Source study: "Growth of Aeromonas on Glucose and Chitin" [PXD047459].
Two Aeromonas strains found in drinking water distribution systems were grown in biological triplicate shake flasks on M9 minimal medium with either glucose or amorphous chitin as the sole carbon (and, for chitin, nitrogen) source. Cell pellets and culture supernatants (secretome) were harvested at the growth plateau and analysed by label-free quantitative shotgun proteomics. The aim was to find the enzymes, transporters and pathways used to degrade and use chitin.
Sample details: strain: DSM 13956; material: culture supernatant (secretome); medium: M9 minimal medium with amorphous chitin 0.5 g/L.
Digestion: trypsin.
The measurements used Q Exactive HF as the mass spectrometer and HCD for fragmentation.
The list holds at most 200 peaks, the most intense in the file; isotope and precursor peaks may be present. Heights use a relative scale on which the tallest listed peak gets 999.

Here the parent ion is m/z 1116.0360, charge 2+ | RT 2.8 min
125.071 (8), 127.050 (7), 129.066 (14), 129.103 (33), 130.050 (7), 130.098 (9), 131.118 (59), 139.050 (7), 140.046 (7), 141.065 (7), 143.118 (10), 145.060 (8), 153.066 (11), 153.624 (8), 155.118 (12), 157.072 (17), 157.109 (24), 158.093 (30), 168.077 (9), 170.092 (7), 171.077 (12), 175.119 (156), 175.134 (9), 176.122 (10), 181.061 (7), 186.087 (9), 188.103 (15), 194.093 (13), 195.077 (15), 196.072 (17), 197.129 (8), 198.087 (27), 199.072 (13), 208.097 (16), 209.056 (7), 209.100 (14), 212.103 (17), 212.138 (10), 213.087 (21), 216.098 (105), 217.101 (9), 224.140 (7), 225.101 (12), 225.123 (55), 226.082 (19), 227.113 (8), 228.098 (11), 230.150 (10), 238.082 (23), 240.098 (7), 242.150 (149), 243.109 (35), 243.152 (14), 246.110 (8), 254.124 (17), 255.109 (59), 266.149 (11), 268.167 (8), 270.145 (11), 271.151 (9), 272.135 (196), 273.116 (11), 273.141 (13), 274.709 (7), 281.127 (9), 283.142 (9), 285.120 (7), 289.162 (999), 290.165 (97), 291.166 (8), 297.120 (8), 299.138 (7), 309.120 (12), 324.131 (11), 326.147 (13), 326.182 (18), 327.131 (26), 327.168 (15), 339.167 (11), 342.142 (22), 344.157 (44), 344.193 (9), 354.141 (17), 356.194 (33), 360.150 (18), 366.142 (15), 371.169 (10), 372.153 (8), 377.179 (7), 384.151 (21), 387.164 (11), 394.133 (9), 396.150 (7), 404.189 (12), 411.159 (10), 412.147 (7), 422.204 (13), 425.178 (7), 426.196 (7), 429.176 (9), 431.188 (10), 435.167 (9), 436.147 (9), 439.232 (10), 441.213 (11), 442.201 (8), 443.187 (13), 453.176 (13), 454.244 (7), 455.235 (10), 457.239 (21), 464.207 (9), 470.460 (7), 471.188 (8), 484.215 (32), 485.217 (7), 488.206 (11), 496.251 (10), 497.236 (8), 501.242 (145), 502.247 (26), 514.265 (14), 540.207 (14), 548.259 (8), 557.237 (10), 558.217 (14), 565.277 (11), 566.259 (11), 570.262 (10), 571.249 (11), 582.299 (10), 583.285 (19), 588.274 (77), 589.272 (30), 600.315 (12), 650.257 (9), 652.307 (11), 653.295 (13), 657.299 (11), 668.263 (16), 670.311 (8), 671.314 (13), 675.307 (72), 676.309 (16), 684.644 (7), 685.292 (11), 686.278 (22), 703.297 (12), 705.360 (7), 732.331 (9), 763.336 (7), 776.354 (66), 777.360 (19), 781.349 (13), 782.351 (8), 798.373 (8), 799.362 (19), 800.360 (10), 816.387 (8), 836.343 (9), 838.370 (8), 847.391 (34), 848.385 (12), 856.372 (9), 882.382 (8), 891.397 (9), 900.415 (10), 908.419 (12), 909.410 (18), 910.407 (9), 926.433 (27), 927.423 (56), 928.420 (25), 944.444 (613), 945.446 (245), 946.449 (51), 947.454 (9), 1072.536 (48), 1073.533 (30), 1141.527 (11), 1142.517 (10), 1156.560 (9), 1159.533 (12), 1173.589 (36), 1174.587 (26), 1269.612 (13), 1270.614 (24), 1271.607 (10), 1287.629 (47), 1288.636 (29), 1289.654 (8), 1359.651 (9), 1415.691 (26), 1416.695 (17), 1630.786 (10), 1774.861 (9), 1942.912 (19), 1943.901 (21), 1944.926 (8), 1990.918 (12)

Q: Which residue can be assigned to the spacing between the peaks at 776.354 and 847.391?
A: The match is alanine (A): gap 71.037, residue mass 71.037.

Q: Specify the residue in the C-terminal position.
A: R, that is, arginine.

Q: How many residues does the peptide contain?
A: The peptide is 22 residues long.

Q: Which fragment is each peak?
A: 175.119: y1 +R; 289.162: y2 +N; 404.189: y3 +D; 501.242: y4 +P; 588.274: y5 +S; 675.307: y6 +S; 776.354: y7 +T; 847.391: y8 +A; 1072.536: y10 +KP; 1173.589: y11 +T; 1415.691: y14 +GAN; 1630.786: y16 +SQ; 242.150: b2 +LQ; 356.194: b3 +N; 457.239: b4 +T; 514.265: b5 +G; 816.387: b8 +SSQ; 944.444: b10 +GA; 1159.533: b12 +NT; 1287.629: b13 +K; 1942.912: b20; 157.109: y1-H2O; 158.093: y1-NH3; 271.151: y2-H2O; 272.135: y2-NH3; 387.164: y3-NH3; 484.215: y4-NH3; 570.262: y5-H2O; 571.249: y5-NH3; 657.299: y6-H2O; 1156.560: y11-NH3; 224.140: b2-H2O; 225.123: b2-NH3; 339.167: b3-NH3; 439.232: b4-H2O; 496.251: b5-H2O; 497.236: b5-NH3; 583.285: b6-H2O; 670.311: b7-H2O; 798.373: b8-H2O; 799.362: b8-NH3; 856.372: b9-NH3; 926.433: b10-H2O; 927.423: b10-NH3; 1141.527: b12-H2O; 1269.612: b13-H2O; 1270.614: b13-NH3; 127.050: internal GS-H2O; 129.066: internal GA; 145.060: internal GS; 186.087: internal QG; 188.103: internal NT-CO; 198.087: internal NT-H2O; 212.138: internal TK-H2O; 213.087: internal PD; 216.098: internal NT; 228.098: internal TGS-H2O; 230.150: internal TK; 243.109: internal QN; 246.110: internal TGS; 270.145: internal PAT; 326.147: internal QNT-H2O; 326.182: internal NTK-H2O; 327.131: internal PDN; 344.157: internal QNT; 344.193: internal NTK; 360.150: internal NTGS; 371.169: internal QGAN; 176.122: y1 M+1; 217.101: internal NT M+1; 243.152: b2 M+1; 273.141: y2-NH3 M+1; 290.165: y2 M+1; 291.166: y2 M+2; 485.217: y4-NH3 M+1; 502.247: y4 M+1; 676.309: y6 M+1; 777.360: y7 M+1; 800.360: b8-NH3 M+1; 928.420: b10-NH3 M+1; 945.446: b10 M+1; 946.449: b10 M+2; 947.454: b10 M+3; 1073.533: y10 M+1; 1174.587: y11 M+1; 1271.607: b13-NH3 M+1; 1288.636: b13 M+1; 1416.695: y14 M+1; 1943.901: b20 M+1

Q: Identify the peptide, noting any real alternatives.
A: LQNTGSSQGANTKPATSSPDNR [99%]

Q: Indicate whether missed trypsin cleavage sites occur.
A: It has none.

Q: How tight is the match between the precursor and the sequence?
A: Expected m/z 1116.0360; deviation 0.0 ppm.

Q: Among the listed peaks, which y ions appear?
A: y1, y2, y3, y4, y5, y6, y7, y8, y10, y11, y14 and y16.